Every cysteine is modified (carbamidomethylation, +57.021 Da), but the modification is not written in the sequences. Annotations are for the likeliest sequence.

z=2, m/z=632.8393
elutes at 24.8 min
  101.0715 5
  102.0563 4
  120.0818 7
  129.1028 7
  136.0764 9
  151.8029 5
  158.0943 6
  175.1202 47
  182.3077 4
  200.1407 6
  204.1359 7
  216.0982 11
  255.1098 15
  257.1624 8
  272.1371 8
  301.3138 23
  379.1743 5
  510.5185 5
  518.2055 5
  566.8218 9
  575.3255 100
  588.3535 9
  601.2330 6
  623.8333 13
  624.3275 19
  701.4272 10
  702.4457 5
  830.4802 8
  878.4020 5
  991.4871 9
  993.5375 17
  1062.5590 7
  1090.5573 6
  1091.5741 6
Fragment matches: 175.1202: y1 +R, 588.3535: y5, 701.4272: y6 +I, 830.4802: y7 +E, 993.5375: y8 +Y, 575.3255: y9(2+) +R, 272.1371: b2 +DR, 878.4020: b7, 991.4871: b8 +L, 1090.5573: b9 +V, 158.0943: y1-NH3, 257.1624: y2-NH3, 255.1098: b2-NH3, 1062.5590: a9, 623.8333: precursor-H2O(2+), 624.3275: precursor-NH3(2+), 102.0563: imm. E, 136.0764: imm. Y
Possible sequences:
1. DRYEINSLVR (confidence 99%)
Modified residues: none
Share of listed intensity explained: 72%
Bonds covered: 8 of 9
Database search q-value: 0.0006
Protein's organism: Homo sapiens
Measured neutral mass: 1263.664 Da

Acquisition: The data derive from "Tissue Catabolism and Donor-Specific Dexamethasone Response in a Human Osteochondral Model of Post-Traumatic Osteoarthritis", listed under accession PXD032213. The sample material stems from Homo sapiens. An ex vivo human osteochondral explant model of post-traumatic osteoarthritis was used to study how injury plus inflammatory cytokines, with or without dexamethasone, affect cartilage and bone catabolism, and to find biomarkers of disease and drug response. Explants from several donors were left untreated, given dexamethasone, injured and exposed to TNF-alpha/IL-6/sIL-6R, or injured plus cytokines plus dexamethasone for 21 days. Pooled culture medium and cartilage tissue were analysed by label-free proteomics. The digesting enzyme was trypsin. MS instrument: Q Exactive HF-X | fragmentation: HCD.